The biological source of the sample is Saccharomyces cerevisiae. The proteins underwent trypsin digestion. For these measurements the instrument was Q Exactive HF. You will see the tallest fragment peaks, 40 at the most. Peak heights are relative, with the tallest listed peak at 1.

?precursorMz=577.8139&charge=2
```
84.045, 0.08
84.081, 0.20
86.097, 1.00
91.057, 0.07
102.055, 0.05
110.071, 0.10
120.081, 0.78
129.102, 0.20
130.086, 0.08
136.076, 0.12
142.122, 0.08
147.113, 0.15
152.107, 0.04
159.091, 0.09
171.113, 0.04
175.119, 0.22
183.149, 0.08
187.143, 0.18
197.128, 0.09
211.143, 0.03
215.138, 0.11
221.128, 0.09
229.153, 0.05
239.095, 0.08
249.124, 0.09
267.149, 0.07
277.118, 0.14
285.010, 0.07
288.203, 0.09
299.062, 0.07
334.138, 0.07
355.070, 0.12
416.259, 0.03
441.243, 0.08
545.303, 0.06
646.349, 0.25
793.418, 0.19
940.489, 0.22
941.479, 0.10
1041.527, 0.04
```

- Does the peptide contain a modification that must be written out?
  The answer is no.

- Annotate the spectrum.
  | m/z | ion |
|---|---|
| 84.045 | E-H2O immonium |
| 86.097 | L/I immonium |
| 102.055 | E immonium |
| 120.081 | F immonium |
| 175.119 | y1+ |
| 187.143 | a2+ |
| 197.128 | b2-H2O+ |
| 215.138 | b2+ |
| 221.128 | internal TF-CO |
| 249.124 | internal TF |
| 288.203 | y2+ |
| 416.259 | y3+ |
| 545.303 | y4+ |
| 646.349 | y5+ |
| 793.418 | y6+ |
| 940.489 | y7+ |
| 1041.527 | y8+ |

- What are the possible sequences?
  #1 LTFFTEQLR (prob. 99%)

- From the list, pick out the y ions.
  y1, y2, y3, y4, y5, y6, y7 and y8.

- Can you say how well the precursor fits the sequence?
  The calculated m/z comes out at 577.8139, for an error of +0.1 ppm.

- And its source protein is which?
  Probable transcription factor TDA9 (TDA9, Q04545), residues 642 to 650.